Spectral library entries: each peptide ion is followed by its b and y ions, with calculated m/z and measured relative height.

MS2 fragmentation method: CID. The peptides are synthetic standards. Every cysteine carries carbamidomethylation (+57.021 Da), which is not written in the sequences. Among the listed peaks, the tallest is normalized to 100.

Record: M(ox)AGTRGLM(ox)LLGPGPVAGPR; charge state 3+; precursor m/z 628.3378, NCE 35
567.294,100 (b11++)
538.783,76 (b10++)
807.447,75 (y9)
750.426,70 (y8)
482.241,48 (b9++)
375.716,41 (y8++)
1133.581,25 (b11)
404.227,25 (y9++)
596.352,18 (y6)
1076.559,11 (b10)
644.331,9 (b13++)
653.373,8 (y7)
742.392,7 (b15++)
850.391,6 (b8)
400.230,5 (y4)
590.829,5 (y12++)
425.699,5 (b8++)
963.475,4 (b9)
832.967,4 (y17++)
329.193,4 (y3)
298.679,4 (y6++)
806.421,3 (b17++)
868.485,3 (y18++)
804.456,3 (y16++)
460.769,3 (y10++)
590.271,3 (b6)
920.531,3 (y10)
499.299,2 (y5)
854.947,2 (b18++)
517.311,2 (y11++)
703.356,2 (b7)
692.857,1 (b14++)
272.172,1 (y2)
219.080,1 (b2)
1033.615,1 (y11)
533.250,1 (b5)
327.190,1 (y7++)
647.371,1 (y13++)
267.129,1 (b5++)
295.639,1 (b6++)
250.153,1 (y5++)
276.101,1 (b3)
377.149,1 (b4)
1287.655,1 (b13)
352.181,1 (b7++)

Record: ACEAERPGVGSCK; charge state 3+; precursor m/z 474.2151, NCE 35
595.285,100 (y11++)
530.764,51 (y10++)
451.197,25 (y4)
232.075,16 (b2)
495.245,8 (y9++)
361.118,6 (b3)
430.724,6 (y8++)
675.300,5 (y12++)
359.153,3 (b6++)
432.155,3 (b4)
704.340,2 (y7)
352.673,2 (y7++)
717.298,1 (b6)
436.190,1 (b8++)
561.197,1 (b5)
550.265,1 (y5)
637.766,1 (b12++)
607.287,1 (y6)
407.679,1 (b7++)
514.235,1 (b10++)
557.751,1 (b11++)
394.175,1 (y3)
860.441,1 (y8)
307.143,1 (y2)
226.102,1 (y4++)
147.113,1 (y1)
197.591,1 (y3++)
814.351,1 (b7)
871.373,1 (b8)
304.147,1 (y6++)
989.483,1 (y9)
970.441,1 (b9)
1027.463,1 (b10)
1114.495,1 (b11)
154.075,1 (y2++)

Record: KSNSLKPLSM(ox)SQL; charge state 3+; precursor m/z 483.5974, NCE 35
659.345,100 (b12++)
551.800,15 (b10++)
660.845,13 (y12++)
595.316,9 (b11++)
434.766,7 (b8++)
530.293,6 (b5)
658.388,4 (b6)
330.177,4 (b3)
329.698,2 (b6++)
791.397,1 (y7)
581.260,1 (y5)
417.209,1 (b4)
347.193,1 (y3)
378.224,1 (b7++)
260.160,1 (y2)
216.134,1 (b2)
494.228,1 (y4)
755.441,1 (b7)
617.329,1 (y11++)
478.282,1 (b9++)
868.525,1 (b8)
209.108,1 (b4++)
265.650,1 (b5++)
694.344,1 (y6)
1189.625,1 (b11)
919.492,1 (y8)
955.557,1 (b9)
1102.593,1 (b10)

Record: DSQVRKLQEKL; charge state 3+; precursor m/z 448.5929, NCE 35
606.838,100 (b10++)
571.356,60 (y9++)
507.327,55 (y8++)
542.791,18 (b9++)
457.793,13 (y7++)
414.240,12 (b7++)
714.389,12 (b6)
517.298,11 (y4)
614.872,10 (y10++)
430.193,8 (b4)
315.695,8 (y5++)
260.197,7 (y2)
630.382,7 (y5)
379.742,6 (y6++)
203.066,6 (b2)
331.125,6 (b3)
389.239,5 (y3)
955.532,4 (b8)
586.294,4 (b5)
827.473,3 (b7)
132.102,3 (y1)
478.270,3 (b8++)
758.477,2 (y6)
357.698,2 (b6++)
293.651,1 (b5++)
1084.575,1 (b9)
195.123,1 (y3++)
259.153,1 (y4++)

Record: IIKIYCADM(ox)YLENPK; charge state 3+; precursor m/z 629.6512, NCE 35
830.889,100 (y13++)
600.335,38 (y5)
487.251,33 (y4)
763.398,33 (y6)
710.300,21 (y11++)
822.394,19 (b13++)
455.721,15 (y7++)
358.208,15 (y3)
765.373,12 (b12++)
887.431,11 (y14++)
766.842,10 (y12++)
513.234,10 (y8++)
910.434,10 (y7)
468.354,10 (b4)
791.448,9 (b6)
548.753,9 (y9++)
1025.461,8 (y8)
244.129,8 (y4++)
244.166,8 (y2)
489.260,8 (b8++)
977.512,8 (b8)
562.778,7 (b9++)
862.486,7 (b7)
227.175,7 (b2)
700.851,4 (b11++)
382.203,4 (y6++)
355.270,3 (b3)
1096.498,3 (y9)
1124.548,2 (b9)
396.228,2 (b6++)
431.746,2 (b7++)
1287.611,1 (b10)
300.671,1 (y5++)
870.920,1 (b14++)
1256.529,1 (y10)
316.213,1 (b5++)
1400.695,1 (b11)
631.418,1 (b5)
1419.592,1 (y11)
1532.676,1 (y12)
1529.738,1 (b12)

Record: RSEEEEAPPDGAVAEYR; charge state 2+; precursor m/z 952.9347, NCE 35
765.389,100 (y7)
1140.480,94 (b10)
760.311,19 (b6)
831.348,17 (b7)
831.368,17 (y15++)
1145.559,16 (y11)
1074.521,16 (y10)
1567.687,15 (b15)
338.182,10 (y2)
631.268,6 (b5)
1274.601,6 (y12)
502.226,6 (b4)
1403.644,5 (y13)
880.416,4 (y8)
1367.607,3 (b13)
928.401,3 (b8)
1730.750,3 (b16)
1532.686,3 (y14)
1268.539,3 (b12)
1748.761,2 (y16)
373.183,2 (b3)
1438.645,2 (b14)
634.773,1 (b12++)
977.469,1 (y9)
538.262,1 (y4)
708.367,1 (y6)
684.307,1 (b13++)
1661.729,1 (y15)
637.330,1 (y5)
719.826,1 (b14++)
1197.502,1 (b11)
1025.453,1 (b9)
784.347,1 (b15++)
874.884,1 (y16++)
467.225,1 (y3)
865.879,1 (b16++)
599.255,1 (b11++)
573.283,1 (y11++)
489.238,1 (y9++)
570.744,1 (b10++)
702.326,1 (y13++)
513.230,1 (b9++)

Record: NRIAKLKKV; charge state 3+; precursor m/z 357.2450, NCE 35
476.824,100 (b8++)
412.777,47 (b7++)
455.272,43 (b4)
487.360,26 (y4)
244.184,21 (y4++)
348.729,14 (b6++)
583.367,14 (b5)
246.181,13 (y2)
374.276,11 (y3)
384.235,9 (b3)
308.231,8 (y5++)
271.151,6 (b2)
118.086,5 (y1)
696.452,5 (b6)
343.750,4 (y6++)
615.455,3 (y5)
824.547,3 (b7)
292.187,2 (b5++)
400.292,2 (y7++)
228.140,1 (b4++)
192.621,1 (b3++)
136.079,1 (b2++)
686.492,1 (y6)

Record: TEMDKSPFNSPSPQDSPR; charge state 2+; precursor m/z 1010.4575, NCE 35
1328.623,100 (y12)
772.379,55 (y14++)
1415.655,49 (y13)
883.427,49 (y8)
970.459,40 (y9)
692.292,34 (b6)
895.412,30 (y16++)
1661.711,27 (b15)
359.204,25 (y3)
699.342,21 (y6)
1137.488,14 (b10)
1084.502,12 (y10)
605.260,11 (b5)
936.413,9 (b8)
1050.456,8 (b9)
477.165,7 (b4)
708.331,6 (y13++)
1321.573,5 (b12)
664.815,5 (y12++)
786.374,5 (y7)
1231.570,5 (y11)
829.892,4 (y15++)
474.231,3 (y4)
789.345,2 (b7)
1748.743,2 (b16)
602.289,2 (y5)
661.290,2 (b12++)
1543.750,2 (y14)
1418.626,1 (b13)
923.402,1 (b17++)
362.138,1 (b3)
831.359,1 (b15++)
1658.777,1 (y15)
959.934,1 (y17++)
1234.541,1 (b11)
617.774,1 (b11++)
616.289,1 (y11++)
569.248,1 (b10++)
1845.796,1 (b17)
1546.684,1 (b14)
542.755,1 (y10++)

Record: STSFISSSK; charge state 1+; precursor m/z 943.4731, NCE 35
408.209,100 (y4)
755.393,47 (y7)
521.293,43 (y5)
668.361,33 (y6)
321.177,19 (y3)
536.271,18 (b5)
423.187,13 (b4)
623.304,9 (b6)
797.368,6 (b8)
710.336,5 (b7)
856.441,4 (y8)
276.119,1 (b3)

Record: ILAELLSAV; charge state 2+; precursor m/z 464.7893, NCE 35
811.492,100 (b8)
227.175,47 (b2)
702.403,43 (y7)
427.255,15 (b4)
389.239,7 (y4)
815.487,4 (y8)
298.213,3 (b3)
540.339,3 (b5)
653.423,3 (b6)
189.123,2 (y2)
740.455,1 (b7)
276.155,1 (y3)
631.366,1 (y6)
502.324,1 (y5)

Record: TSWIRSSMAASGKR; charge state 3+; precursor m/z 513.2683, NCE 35
675.359,100 (y12++)
582.319,26 (y11++)
447.267,23 (y4)
589.342,20 (y6)
718.875,18 (y13++)
360.235,12 (y3)
518.305,7 (y5)
720.382,6 (y7)
525.777,6 (y10++)
818.416,5 (b7)
189.087,5 (b2)
175.119,5 (y1)
295.174,4 (y6++)
475.232,4 (b8++)
259.656,4 (y5++)
949.456,3 (b8)
644.352,3 (b5)
1020.493,3 (b9)
224.137,3 (y4++)
488.250,2 (b4)
546.269,2 (b10++)
894.446,2 (y9)
375.166,2 (b3)
682.343,2 (b13++)
303.214,2 (y2)
409.711,1 (b7++)
404.211,1 (y8++)
731.383,1 (b6)
1091.530,1 (b10)
807.414,1 (y8)
618.296,1 (b12++)
322.679,1 (b5++)
366.195,1 (b6++)
1178.562,1 (b11)
1050.547,1 (y10)
1235.584,1 (b12)
152.111,1 (y2++)

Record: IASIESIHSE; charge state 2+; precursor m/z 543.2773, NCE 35
901.426,100 (y8)
701.310,62 (y6)
572.267,36 (y5)
514.287,27 (b5)
185.128,22 (b2)
469.751,20 (b9++)
372.151,20 (y3)
451.217,17 (y8++)
814.394,17 (y7)
485.235,11 (y4)
972.463,11 (y9)
486.735,11 (y9++)
851.462,10 (b8)
272.160,10 (b3)
235.092,9 (y2)
385.245,7 (b4)
714.403,6 (b7)
938.494,4 (b9)
426.235,4 (b8++)
601.319,3 (b6)
351.159,1 (y6++)